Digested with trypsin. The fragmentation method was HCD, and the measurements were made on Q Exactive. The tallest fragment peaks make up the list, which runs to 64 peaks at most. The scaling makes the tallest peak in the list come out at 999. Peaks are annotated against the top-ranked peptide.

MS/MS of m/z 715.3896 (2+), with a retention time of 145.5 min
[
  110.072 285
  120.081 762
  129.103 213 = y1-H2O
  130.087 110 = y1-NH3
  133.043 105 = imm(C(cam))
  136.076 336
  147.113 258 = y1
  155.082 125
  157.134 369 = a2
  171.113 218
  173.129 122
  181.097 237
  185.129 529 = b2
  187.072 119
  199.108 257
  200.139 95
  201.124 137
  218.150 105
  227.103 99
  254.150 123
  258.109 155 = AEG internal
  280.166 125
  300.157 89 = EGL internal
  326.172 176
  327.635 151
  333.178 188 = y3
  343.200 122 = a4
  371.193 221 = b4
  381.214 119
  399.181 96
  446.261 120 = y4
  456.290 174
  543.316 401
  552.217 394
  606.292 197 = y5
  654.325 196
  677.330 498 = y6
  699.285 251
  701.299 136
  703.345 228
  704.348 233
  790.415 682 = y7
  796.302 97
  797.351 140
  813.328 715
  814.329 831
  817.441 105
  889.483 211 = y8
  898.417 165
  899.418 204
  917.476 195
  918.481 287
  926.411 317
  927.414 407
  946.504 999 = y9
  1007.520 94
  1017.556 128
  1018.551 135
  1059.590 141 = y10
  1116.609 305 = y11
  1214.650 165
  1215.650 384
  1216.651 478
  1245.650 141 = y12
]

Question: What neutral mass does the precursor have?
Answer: 1428.765 Da, from (m/z − 1.00728) × 2.

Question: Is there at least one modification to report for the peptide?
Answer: Yes, the following: carbamidomethylation on C10.

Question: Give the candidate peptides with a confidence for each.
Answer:
1. LAEGLGVIAC[+57.0215]IGEK | 99%

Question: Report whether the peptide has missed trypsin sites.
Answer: No site was missed.

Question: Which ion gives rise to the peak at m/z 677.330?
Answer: m/z 677.330 is identified as y6, representing the last 6 residues (ACIGEK), charge 1+.